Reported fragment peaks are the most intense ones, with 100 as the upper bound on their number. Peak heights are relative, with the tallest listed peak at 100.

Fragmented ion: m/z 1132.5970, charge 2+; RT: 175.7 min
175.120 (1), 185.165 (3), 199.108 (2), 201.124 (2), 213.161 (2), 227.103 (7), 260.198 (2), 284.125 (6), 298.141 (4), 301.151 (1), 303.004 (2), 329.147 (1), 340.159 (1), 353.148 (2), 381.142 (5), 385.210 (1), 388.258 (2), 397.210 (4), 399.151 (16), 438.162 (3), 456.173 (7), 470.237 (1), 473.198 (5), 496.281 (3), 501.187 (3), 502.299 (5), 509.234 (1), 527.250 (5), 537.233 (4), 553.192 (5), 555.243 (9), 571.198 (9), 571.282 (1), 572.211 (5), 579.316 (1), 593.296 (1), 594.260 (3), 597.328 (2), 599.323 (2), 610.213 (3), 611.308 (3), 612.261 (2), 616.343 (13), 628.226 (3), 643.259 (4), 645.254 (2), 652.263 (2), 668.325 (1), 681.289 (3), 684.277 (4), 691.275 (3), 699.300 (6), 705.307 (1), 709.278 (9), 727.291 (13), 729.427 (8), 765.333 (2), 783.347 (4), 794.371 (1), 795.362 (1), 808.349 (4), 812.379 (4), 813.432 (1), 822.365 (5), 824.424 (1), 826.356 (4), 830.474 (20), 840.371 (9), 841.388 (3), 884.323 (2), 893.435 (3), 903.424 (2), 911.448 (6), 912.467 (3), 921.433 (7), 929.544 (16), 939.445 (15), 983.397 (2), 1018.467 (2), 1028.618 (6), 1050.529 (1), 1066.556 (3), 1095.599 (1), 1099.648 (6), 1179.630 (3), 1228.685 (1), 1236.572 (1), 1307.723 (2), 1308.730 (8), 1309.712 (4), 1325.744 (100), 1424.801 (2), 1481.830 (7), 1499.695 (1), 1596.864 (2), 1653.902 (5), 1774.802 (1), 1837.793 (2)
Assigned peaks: 260.198 (y2 +IK); 388.258 (y3 +Q); 502.299 (y4 +N); 616.343 (y5 +N); 729.427 (y6 +L); 830.474 (y7 +T); 929.544 (y8 +V); 1028.618 (y9 +V); 1099.648 (y10 +A); 1228.685 (y11 +E); 1325.744 (y12 +P); 1424.801 (y13 +V); 1481.830 (y14 +G); 1596.864 (y15 +D); 1653.902 (y16 +G); 213.161 (b2 +VL); 385.210 (b4 +N[Deamidated]G); 611.308 (b6 +PE); 668.325 (b7 +G); 783.347 (b8 +D); 840.371 (b9 +G); 939.445 (b10 +V); 1236.572 (b13 +PEA); 599.323 (y5-NH3); 1307.723 (y12-H2O); 1308.730 (y12-NH3); 593.296 (b6-H2O); 765.333 (b8-H2O); 822.365 (b9-H2O); 921.433 (b10-H2O); 185.165 (a2); 812.379 (a9); 911.448 (a10); 199.108 (int(PE-CO)); 201.124 (int(VT)); 227.103 (int(PE)); 284.125 (int(GPE)); 298.141 (int(PEA)); 329.147 (int(GDGV)); 397.210 (int(VPEA)); 399.151 (int(N[Deamidated]GPE)); 456.173 (int(PEGDG)); 470.237 (int(LNNQ)); 496.281 (int(PEAVV)); 555.243 (int(PEGDGV)); 597.328 (int(PEAVVT))
Proposed sequence: VLN[Deamidated]GPEGDGVPEAVVTLNNQIK
Estimated probability: 99%
Modifications: deamidation on N3
Elemental formula: C98H162N26O35
Monoisotopic mass: 2263.1696 Da
Explained intensity: 68%
Cleavages seen: 17 of 21

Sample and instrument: The sample comes from Homo sapiens. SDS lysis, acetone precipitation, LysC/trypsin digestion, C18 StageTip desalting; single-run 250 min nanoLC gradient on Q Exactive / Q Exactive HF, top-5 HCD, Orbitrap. Recorded for this sample: material: cell line; strain: CAOV3. Cleaved with trypsin. Fragmentation | HCD.